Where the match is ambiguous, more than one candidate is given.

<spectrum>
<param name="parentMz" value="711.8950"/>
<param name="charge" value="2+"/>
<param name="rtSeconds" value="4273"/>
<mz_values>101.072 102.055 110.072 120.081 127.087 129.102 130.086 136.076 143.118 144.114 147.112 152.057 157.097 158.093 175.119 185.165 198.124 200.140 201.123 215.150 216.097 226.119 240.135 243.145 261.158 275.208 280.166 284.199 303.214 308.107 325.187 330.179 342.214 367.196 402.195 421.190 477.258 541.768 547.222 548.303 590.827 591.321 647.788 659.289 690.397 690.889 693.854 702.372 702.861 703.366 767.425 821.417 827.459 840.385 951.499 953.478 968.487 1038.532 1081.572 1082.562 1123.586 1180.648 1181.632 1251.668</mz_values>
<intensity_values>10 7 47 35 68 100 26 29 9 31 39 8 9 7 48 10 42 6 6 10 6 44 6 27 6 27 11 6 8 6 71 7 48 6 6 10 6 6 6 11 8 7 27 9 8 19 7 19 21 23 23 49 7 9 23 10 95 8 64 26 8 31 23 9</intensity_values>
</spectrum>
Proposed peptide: [Carbamyl]-KAVIFC[Carbamidomethyl]LSADKK
How sure: very likely
Modified residues: carbamylation on the N-terminus and carbamidomethylation on C6 | Formula: C63H107N17O18S | Monoisotopic mass: 1421.7701 Da | Precursor mass error: +3.8 ppm | Matched intensity: 55% | From protein: Destrin (DSTN, P60981) | Organism: Homo sapiens
Labelled peaks:
* 147.11 = y(1) +K
* 275.21 = y(2) +K
* 548.30 = y(5) +SAD
* 821.42 = y(7) +C[Carbamidomethyl]L
* 968.49 = y(8) +F
* 1081.57 = y(9) +I
* 1180.65 = y(10) +V
* 590.83 = y(10)++
* 1251.67 = y(11) +A
* 243.15 = b(2) +[Carbamyl]-KA
* 342.21 = b(3) +V
* 129.10 = y(1)-H2O
* 130.09 = y(1)-NH3
* 226.12 = b(2)-NH3
* 325.19 = b(3)-NH3
* 144.11 = a(1)
* 215.15 = a(2)
* 201.12 = int. LS
* 261.16 = int. IF
* 284.20 = int. AVI
* 308.11 = int. FC[Carbamidomethyl]
* 402.20 = int. SADK
* 421.19 = int. IFC[Carbamidomethyl]
* 120.08 = imm(F)

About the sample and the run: The sample analysed here came from Homo sapiens. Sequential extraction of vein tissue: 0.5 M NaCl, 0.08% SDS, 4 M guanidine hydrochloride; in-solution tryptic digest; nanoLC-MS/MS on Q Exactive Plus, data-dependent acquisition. Experimental condition: material: saphenous vein tissue; clinical group: varicose vein; extract: 0.5 M NaCl extract. Digestion of the proteins employed trypsin. Fragmentation method: HCD.